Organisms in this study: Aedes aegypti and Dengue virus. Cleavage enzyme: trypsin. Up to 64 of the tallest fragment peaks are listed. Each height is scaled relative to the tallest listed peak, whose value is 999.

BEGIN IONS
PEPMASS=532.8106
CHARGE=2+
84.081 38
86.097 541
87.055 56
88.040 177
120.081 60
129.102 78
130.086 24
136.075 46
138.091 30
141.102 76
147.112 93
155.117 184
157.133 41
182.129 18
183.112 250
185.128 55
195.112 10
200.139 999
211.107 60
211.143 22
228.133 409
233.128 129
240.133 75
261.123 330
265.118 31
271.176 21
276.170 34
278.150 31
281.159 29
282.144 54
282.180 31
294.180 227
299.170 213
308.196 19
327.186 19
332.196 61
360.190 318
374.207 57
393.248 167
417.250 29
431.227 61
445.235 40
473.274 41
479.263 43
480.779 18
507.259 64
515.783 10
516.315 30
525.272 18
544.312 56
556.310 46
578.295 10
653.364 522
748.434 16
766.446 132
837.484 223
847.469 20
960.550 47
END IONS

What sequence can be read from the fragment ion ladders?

Precursor record: m/z 532.8106 | charge 2+ | neutral mass 1063.607 Da.

y series, C-terminal end first, starting from the mass of water plus a proton (19.018):
y1 147.112: +128.094 = K
y2 294.180: +147.068 = F
y3 393.248: +99.068 = V
y4 556.310: +163.062 = Y
y5 653.364: +97.054 = P
y6 766.446: +113.082 = L/I
y7 837.484: +71.038 = A
Gap between the last y ion and the whole peptide (MH+): 227.13 = possibly A + R, or L/I + N, or Q + V (order not shown)

b ions in order from the N-terminus, measured from a proton (1.007):
b2 228.133: +227.126 = possibly A + R, or L/I + N, or Q + V (order not shown)
b3 299.170: +71.037 = A

Together the steps give (227.126 Da)ALPYVFK, with each open stretch written as its mass. Read L as L or I.

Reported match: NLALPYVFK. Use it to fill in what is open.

Gap 227.126 -> NL (227.127)
Peptide mass: 1063.607 Da (calculated).

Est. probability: 0.99
Peak labels: 200.139 a2 | 86.097 imm L/I | 653.364 y5 | 228.133 b2 | 261.123 int(PY) | 360.190 int(PYV) | 294.180 y2 | 837.484 y7 | 299.170 b3 | 393.248 y3 | 766.446 y6 | 233.128 int(PY-CO) | 147.112 y1 | 129.102 y1-H2O | 507.259 int(PYVF) | 120.081 imm F | 211.107 b2-NH3 | 374.207 int(LPY) | 87.055 a1 | 185.128 int(LA) | 282.144 b3-NH3 | 556.310 y4 | 136.075 imm Y | 157.133 int(LA-CO) | 473.274 int(LPYV) | 84.081 imm K-NH3 | 276.170 y2-H2O | 282.180 int(ALP) | 281.159 b3-H2O | 130.086 y1-NH3 | 211.143 int(LP) | 271.176 a3 | 327.186 y5²⁺